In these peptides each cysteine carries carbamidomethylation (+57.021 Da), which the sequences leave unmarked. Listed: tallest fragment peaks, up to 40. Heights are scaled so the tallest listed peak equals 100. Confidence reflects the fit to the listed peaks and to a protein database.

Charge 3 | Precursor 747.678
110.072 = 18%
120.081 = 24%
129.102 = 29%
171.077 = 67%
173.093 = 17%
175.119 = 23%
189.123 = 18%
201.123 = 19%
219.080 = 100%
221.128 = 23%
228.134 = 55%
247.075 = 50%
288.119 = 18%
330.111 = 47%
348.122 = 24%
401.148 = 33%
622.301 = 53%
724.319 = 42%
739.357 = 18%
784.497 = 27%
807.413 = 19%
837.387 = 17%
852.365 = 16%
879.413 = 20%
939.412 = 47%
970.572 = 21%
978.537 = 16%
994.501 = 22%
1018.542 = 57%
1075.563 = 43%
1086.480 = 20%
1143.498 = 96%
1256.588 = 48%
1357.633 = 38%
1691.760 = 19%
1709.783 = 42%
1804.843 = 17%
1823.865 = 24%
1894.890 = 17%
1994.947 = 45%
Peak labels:
110.072	imm(H)
120.081	imm(F)
173.093	internal TA
175.119	y1
201.123	internal LS
219.080	a2
247.075	b2
330.111	b3-H2O
348.122	b3
401.148	b4-H2O
724.319	y5
939.412	y7
1086.480	y8
1143.498	y9
1256.588	y10
1357.633	y11
1691.760	y15-H2O
1709.783	y15
1804.843	y16-H2O
1994.947	y18
Proposed peptide: DMTALSGAHTIGFSQCQNFR [99%]
Formula: C94H145N29O31S2; Matched intensity: 57%; Backbone bonds with an ion: 10 of 19; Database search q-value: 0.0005; Protein match: Peroxidase (LOC100843065, I1HZ52); Protein positions: 183-202; Taxon: Brachypodium distachyon; Precursor neutral mass: 2240.012 Da; Order not shown by the fragments: D1-M2, A4-L5, S6-H9, S14-Q15, C16-F19

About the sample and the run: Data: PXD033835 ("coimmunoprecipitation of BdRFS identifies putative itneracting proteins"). organism=Brachypodium distachyon. Sample details: material: leaf; health: healthy; extract: co-immunoprecipitation eluate, in-gel trypsin digest. Digestion was done with trypsin. Instrument = Q Exactive HF. Peaks come from MaxQuant's processed lists, in which most multiply charged fragments are given as 1+.